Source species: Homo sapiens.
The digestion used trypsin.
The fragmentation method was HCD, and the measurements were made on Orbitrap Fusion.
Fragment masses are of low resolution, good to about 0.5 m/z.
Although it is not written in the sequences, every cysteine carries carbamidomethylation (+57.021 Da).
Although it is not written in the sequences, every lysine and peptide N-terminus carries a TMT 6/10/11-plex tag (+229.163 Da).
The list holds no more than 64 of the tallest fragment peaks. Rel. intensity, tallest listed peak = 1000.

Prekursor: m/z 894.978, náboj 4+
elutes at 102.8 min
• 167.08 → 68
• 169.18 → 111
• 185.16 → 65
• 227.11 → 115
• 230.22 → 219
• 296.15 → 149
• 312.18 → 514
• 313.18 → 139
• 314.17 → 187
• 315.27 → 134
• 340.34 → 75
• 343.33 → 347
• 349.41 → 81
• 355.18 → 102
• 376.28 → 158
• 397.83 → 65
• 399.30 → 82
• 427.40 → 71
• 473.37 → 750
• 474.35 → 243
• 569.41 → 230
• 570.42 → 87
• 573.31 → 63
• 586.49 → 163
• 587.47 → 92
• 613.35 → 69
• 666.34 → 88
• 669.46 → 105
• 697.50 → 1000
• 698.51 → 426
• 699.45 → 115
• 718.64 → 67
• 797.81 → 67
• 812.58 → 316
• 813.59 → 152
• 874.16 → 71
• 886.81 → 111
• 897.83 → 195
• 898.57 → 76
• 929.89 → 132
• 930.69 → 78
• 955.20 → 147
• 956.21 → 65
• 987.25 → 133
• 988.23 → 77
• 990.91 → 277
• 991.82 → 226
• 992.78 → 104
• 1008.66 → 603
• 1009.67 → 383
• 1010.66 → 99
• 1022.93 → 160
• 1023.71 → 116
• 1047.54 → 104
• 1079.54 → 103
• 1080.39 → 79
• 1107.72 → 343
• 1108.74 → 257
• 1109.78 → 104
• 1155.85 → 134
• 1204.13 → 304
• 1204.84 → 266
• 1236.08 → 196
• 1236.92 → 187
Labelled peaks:
* 376.28 = y1 +K
* 473.37 = y2 +P
* 586.49 = y3 +L
* 812.58 = y5 +PE
* 718.64 = y10++
* 929.89 = y14++
* 987.25 = y15++ +D
* 1022.93 = y16++ +A
* 1236.08 = y20++
* 343.33 = b1 +L
* 569.41 = b3 +PE
* 697.50 = b4 +Q
* 1008.66 = b7 +PVD
* 1107.72 = b8 +V
* 1204.84 = b9 +P
* 669.46 = a4
* 349.41 = b4++ or y4-H2O++
* 474.35 = y2 isotope
* 570.42 = b3 isotope
* 698.51 = b4 isotope
* 813.59 = y5 isotope
* 1009.67 = b7 isotope
* 1108.74 = b8 isotope
Assignment: LPEQPVDVPSEIADSSM(ox)TRPQELPELPK, probability 0.99
Modified residues: oxidation on M17
Elemental formula: C151[13C]8H260N36[15N]2O52S
Theoretical neutral mass: 3575.8799 Da
Matched intensity: 56%
Bond coverage: 14 of 27
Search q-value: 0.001
Protein match: Protein SON (SON, P18583)
Position in protein: 339-366
Taxon: Homo sapiens
Neutral mass: 3575.883 Da
Order not shown by the fragments: P2-E3, P5-D7, S10-I12, S15-T18, R19-L23, P24-E25